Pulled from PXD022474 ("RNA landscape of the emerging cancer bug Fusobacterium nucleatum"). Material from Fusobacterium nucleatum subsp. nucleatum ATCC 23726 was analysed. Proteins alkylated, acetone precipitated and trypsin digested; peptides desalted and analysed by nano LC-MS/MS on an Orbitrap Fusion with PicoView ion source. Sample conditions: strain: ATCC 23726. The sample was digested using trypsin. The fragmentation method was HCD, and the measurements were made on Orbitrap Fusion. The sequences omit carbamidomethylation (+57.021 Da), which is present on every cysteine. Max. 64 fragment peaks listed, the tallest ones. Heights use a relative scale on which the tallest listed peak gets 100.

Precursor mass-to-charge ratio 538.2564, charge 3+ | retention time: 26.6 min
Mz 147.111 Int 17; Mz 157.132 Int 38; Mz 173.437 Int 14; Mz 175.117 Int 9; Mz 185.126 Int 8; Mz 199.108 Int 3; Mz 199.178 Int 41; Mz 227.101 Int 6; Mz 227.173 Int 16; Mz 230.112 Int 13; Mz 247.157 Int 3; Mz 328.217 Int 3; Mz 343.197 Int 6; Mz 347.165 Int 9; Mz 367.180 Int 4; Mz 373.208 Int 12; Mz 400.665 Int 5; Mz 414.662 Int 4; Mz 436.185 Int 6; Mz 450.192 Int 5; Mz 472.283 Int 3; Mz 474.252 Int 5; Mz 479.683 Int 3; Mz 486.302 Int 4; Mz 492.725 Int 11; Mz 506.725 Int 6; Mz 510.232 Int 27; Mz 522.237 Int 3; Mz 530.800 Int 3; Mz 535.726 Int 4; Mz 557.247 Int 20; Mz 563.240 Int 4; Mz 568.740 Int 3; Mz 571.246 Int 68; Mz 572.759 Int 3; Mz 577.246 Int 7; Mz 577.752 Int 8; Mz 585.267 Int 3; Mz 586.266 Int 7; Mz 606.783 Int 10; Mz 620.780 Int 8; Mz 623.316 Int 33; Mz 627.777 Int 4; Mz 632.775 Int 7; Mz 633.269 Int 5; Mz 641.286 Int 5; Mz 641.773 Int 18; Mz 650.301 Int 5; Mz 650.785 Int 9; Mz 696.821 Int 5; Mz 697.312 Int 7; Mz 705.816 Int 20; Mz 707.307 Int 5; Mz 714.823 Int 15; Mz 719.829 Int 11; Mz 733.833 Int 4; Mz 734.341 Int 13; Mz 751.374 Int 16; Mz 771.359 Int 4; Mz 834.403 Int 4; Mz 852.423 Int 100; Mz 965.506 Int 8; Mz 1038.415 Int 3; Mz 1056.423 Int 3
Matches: no reliable match